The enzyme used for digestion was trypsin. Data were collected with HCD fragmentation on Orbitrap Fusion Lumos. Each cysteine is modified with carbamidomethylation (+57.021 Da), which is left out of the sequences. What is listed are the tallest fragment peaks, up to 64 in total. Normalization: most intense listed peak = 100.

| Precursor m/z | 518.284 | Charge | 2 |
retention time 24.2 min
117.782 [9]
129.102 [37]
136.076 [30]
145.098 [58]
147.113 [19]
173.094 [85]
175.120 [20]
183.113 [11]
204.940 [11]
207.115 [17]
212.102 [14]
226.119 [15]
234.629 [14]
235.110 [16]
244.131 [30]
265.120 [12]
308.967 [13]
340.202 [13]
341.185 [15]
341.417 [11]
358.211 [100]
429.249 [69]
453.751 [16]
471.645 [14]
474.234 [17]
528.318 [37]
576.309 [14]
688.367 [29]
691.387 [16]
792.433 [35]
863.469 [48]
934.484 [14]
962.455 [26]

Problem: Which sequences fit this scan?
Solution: TAATYVAPNK
Assignment confidence: 0.99

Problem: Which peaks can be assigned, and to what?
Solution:
mz,ion
358.21,y3+
173.09,b2+
429.25,y4+
145.10,a2+
863.47,y8+
528.32,y5+
129.10,y1-H2O+
792.43,y7+
136.08,immonium Y
244.13,b3+
147.11,y1+
691.39,y6+
341.19,y3-NH3+
226.12,b3-H2O+
340.20,y3-H2O+
265.12,int(TY)

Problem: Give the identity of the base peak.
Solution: m/z 358.211 is labelled y3+, which refers to the last 3 residues (PNK), charge 1+.

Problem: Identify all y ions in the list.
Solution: y1, y3, y4, y5, y6, y7 and y8.